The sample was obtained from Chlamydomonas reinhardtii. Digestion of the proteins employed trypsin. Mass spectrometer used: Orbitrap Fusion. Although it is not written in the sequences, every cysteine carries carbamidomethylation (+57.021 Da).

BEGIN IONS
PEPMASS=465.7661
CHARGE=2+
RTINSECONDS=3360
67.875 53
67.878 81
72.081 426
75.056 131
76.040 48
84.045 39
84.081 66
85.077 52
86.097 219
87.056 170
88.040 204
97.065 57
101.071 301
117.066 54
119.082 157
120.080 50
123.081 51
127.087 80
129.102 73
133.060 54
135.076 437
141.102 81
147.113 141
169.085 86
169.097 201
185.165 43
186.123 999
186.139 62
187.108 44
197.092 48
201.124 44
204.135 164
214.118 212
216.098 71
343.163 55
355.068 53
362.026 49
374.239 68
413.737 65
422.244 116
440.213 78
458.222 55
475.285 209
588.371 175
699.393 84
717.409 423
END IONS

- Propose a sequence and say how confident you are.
  NVELTNIK
Conf.: 0.99
Other candidates: none found

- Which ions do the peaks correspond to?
  147.113: y1+ +K
374.239: y3+ +NI
475.285: y4+ +T
588.371: y5+ +L
717.409: y6+ +E
214.118: b2+ +NV
343.163: b3+ +E
129.102: y1-H2O+
197.092: b2-NH3+
87.056: a1+
186.123: a2+
216.098: internal-TN
458.222: internal-ELTN
72.081: V immonium
84.045: E-H2O immonium
84.081: K-NH3 immonium
86.097: L/I immonium

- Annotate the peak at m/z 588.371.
  m/z 588.371: y5+, the last 5 residues (LTNIK), charge 1+.

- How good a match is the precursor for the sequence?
  Against the calculated m/z of 465.7664, the error is -0.6 ppm.

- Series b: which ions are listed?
  b2 and b3.

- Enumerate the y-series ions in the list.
  y1, y3, y4, y5 and y6.